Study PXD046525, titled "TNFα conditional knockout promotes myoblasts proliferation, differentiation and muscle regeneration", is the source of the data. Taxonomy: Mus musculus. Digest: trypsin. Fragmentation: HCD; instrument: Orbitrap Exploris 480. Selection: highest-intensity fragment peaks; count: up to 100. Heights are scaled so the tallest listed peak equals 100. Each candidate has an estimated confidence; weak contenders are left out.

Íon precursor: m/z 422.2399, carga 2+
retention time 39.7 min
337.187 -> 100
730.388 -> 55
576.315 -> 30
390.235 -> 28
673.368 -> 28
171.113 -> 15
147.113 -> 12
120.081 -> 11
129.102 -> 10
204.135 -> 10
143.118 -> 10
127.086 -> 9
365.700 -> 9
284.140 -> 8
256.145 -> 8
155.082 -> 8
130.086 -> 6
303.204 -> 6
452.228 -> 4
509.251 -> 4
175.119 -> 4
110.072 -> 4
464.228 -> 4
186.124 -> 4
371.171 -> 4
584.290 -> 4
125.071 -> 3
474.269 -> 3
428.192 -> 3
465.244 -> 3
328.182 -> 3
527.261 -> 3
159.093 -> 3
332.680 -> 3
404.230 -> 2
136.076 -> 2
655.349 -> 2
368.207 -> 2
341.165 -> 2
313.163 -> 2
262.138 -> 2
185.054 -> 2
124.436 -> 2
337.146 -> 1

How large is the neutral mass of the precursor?
842.465 Da = 2 × (m/z − 1.00728).

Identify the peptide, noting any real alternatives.
  LGPWSVGK | 0.99

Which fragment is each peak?
127.09 [internal GP-CO]; 129.10 [y1-H2O]; 130.09 [y1-NH3]; 143.12 [a2]; 147.11 [y1]; 155.08 [internal GP]; 159.09 [W immonium]; 171.11 [b2]; 186.12 [y2-H2O]; 204.14 [y2]; 256.15 [internal PW-CO]; 284.14 [internal PW]; 303.20 [y3]; 328.18 [y6-H2O(2+)]; 337.19 [y6(2+)]; 365.70 [y7(2+)]; 371.17 [internal PWS]; 390.24 [y4]; 428.19 [internal GPWS]; 527.26 [internal PWSVG]; 576.32 [y5]; 673.37 [y6]; 730.39 [y7]

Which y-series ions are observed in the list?
y1, y2, y3, y4, y5, y6 and y7.

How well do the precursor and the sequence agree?
Calculated m/z: 422.2398; error: +0.2 ppm.